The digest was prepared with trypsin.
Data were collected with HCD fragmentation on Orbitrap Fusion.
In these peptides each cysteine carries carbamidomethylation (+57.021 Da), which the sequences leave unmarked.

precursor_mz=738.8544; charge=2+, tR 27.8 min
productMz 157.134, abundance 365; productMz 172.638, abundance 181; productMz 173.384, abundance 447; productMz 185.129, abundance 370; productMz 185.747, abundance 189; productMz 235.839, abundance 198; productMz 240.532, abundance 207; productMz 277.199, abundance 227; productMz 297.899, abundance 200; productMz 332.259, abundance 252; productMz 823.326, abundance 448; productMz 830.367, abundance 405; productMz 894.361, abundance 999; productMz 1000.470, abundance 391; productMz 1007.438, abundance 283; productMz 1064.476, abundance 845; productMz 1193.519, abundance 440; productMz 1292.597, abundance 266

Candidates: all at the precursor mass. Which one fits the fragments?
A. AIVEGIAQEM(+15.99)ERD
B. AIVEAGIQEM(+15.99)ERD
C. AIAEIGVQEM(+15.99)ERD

A fits best.

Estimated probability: 0.99
Peak identities: a2 157.134, b2 185.129, y6 823.326, y7-64 830.367, y7 894.361, y9-64 1000.470, y8 1007.438, y9 1064.476, y10 1193.519, y11 1292.597